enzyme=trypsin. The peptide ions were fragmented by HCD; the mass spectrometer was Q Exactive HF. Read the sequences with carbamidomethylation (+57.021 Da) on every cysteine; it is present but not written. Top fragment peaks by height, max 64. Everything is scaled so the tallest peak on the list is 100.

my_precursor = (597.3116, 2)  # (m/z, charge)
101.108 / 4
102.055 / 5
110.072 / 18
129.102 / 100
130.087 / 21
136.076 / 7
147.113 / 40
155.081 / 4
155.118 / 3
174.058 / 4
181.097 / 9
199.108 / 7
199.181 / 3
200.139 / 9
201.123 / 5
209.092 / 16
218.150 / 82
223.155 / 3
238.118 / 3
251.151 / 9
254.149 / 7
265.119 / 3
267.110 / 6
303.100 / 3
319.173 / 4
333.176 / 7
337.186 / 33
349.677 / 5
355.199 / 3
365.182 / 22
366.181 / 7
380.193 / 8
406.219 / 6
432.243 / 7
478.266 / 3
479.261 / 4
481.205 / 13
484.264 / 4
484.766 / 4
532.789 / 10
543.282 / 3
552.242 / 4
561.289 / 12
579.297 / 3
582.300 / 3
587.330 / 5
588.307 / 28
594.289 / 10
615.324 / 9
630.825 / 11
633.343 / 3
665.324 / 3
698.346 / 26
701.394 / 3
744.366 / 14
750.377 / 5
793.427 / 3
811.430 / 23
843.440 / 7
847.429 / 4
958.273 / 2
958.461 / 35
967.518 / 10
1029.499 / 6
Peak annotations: y1 147.113 | y2 218.150 | y3 333.176 | y4 432.243 | y5 561.289 | y6 698.346 | y6 2+ 349.677 | y7 811.430 | y7 2+ 406.219 | y9 967.518 | y9 2+ 484.264 | y10 2+ 532.789 | b6 633.343 | y1-H2O 129.102 | y1-NH3 130.087 | y2-H2O 200.139 | y2-NH3 201.123 | y5-H2O 543.282 | y7-H2O 793.427 | b2-H2O 209.092 | b4-H2O 365.182 | b5-H2O 478.266 | b6-H2O 615.324 | b7-H2O 744.366 | b8-H2O 843.440 | b9-H2O 958.461 | b10-H2O 1029.499 | a1 102.055 | a2 199.108 | p-H2O 2+ 588.307 | int(PG) 155.081 | int(LH-CO) 223.155 | int(LH) 251.151 | int(PGV) 254.149 | int(HE) 267.110 | int(LHE) 380.193 | int(VLHE) 479.261 | int(HEVD) 481.205 | Imm-K 101.108 | Imm-H 110.072 | y9 2+ isotope 484.766
Rank 1: EPGVLHEVDAK
Confidence: firm, 99%
Mods: none | Formula: C52H84N14O18 | Theoretical neutral mass: 1192.6088 Da | Observed mass: 1192.609 Da | Order not shown by the fragments: G3-V4